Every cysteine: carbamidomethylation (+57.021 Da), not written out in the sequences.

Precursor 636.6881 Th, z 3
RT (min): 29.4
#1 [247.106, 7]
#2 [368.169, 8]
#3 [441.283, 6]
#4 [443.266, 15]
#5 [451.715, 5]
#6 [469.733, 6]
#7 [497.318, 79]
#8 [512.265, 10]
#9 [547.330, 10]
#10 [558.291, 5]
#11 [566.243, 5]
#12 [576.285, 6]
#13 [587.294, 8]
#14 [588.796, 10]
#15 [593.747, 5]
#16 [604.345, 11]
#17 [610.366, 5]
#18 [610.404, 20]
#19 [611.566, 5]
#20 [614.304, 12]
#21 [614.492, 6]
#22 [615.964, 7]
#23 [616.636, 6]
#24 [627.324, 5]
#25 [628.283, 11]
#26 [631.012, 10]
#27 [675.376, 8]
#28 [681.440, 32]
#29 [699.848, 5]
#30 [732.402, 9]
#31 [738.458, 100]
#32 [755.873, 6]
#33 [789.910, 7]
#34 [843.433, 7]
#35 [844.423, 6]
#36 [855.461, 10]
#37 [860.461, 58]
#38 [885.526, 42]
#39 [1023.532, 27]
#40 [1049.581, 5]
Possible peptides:
  KALQYAGQYFGAIPRPK: very strong
Elemental formula: C90H138N24O22; Calculated monoisotopic mass: 1907.0418 Da; Error: +0.4 ppm; Backbone bonds with an ion: 10 of 16; Observed mass: 1907.042 Da
What each peak is:
#1 [247.106, 7] "unassigned"
#2 [368.169, 8] "unassigned"
#3 [441.283, 6] "b4"
#4 [443.266, 15] "y8++"
#5 [451.715, 5] "unassigned"
#6 [469.733, 6] "unassigned"
#7 [497.318, 79] "y4"
#8 [512.265, 10] "b9++"
#9 [547.330, 10] "unassigned"
#10 [558.291, 5] "unassigned"
#11 [566.243, 5] "unassigned"
#12 [576.285, 6] "unassigned"
#13 [587.294, 8] "unassigned"
#14 [588.796, 10] "unassigned"
#15 [593.747, 5] "unassigned"
#16 [604.345, 11] "b5"
#17 [610.366, 5] "unassigned"
#18 [610.404, 20] "y5"
#19 [611.566, 5] "unassigned"
#20 [614.304, 12] "b11++"
#21 [614.492, 6] "unassigned"
#22 [615.964, 7] "unassigned"
#23 [616.636, 6] "unassigned"
#24 [627.324, 5] "unassigned"
#25 [628.283, 11] "unassigned"
#26 [631.012, 10] "precursor-NH3+++"
#27 [675.376, 8] "b6"
#28 [681.440, 32] "y6"
#29 [699.848, 5] "unassigned"
#30 [732.402, 9] "b7"
#31 [738.458, 100] "y7"
#32 [755.873, 6] "unassigned"
#33 [789.910, 7] "y14-NH3++"
#34 [843.433, 7] "b8-NH3"
#35 [844.423, 6] "unassigned"
#36 [855.461, 10] "unassigned"
#37 [860.461, 58] "b8"
#38 [885.526, 42] "y8"
#39 [1023.532, 27] "b9"
#40 [1049.581, 5] "unassigned"

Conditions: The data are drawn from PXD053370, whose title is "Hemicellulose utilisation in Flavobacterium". Sample: Flavobacterium sp. F52. Enzyme: trypsin. The instrument used was Orbitrap Fusion.